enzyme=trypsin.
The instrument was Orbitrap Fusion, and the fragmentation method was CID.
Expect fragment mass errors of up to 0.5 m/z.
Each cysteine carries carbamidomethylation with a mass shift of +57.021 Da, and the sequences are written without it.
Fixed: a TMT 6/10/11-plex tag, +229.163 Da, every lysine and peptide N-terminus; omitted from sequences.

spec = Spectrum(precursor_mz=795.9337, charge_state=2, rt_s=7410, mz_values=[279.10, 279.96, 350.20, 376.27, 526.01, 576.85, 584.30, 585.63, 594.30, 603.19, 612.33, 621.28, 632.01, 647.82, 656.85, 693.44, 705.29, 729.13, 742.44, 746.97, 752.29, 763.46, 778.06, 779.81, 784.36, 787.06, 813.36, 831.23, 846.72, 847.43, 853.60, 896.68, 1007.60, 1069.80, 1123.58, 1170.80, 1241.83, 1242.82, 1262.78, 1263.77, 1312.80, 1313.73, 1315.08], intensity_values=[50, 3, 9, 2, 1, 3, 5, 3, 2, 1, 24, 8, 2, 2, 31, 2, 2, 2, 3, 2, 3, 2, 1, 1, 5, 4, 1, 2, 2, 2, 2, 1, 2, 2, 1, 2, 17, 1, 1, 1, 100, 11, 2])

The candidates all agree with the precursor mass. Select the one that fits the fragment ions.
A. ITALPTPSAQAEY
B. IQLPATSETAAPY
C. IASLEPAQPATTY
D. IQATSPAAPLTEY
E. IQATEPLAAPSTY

Option B: IQLPATSETAAPY.

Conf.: 99%
Assignments: 279.10 is y2; 350.20 is y3; 584.30 is b3; 787.06 is precursor-H2O++; 853.60 is b6; 1007.60 is y10; 1241.83 is b10; 1242.82 is b10 M+1; 1312.80 is b11; 1313.73 is b11 M+1